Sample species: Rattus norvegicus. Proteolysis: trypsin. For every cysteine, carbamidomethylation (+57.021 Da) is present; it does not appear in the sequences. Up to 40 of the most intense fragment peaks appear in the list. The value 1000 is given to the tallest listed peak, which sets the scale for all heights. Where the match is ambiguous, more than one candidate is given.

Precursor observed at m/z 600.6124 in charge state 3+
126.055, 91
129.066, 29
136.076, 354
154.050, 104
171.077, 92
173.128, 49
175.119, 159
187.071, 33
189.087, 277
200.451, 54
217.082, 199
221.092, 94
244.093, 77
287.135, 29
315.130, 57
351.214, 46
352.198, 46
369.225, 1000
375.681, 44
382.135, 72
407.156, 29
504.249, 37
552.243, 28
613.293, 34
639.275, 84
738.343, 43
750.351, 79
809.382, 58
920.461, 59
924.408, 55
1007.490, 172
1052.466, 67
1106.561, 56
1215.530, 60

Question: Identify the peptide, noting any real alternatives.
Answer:
  SEYGADAVSGLHEDPPR: 99%

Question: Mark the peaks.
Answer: 175.119 y1+ +R; 369.225 y3+ +PP; 613.293 y5+ +ED; 750.351 y6+ +H; 375.681 y6++; 920.461 y8+ +GL; 1007.490 y9+ +S; 504.249 y9++; 1106.561 y10+ +V; 217.082 b2+ +SE; 351.214 y3-H2O+; 352.198 y3-NH3+; 189.087 a2+; 129.066 int GA; 187.071 int AD; 221.092 int YG; 244.093 int GAD; 315.130 int GADA; 382.135 int HED; 407.156 int YGAD; 136.076 imm(Y)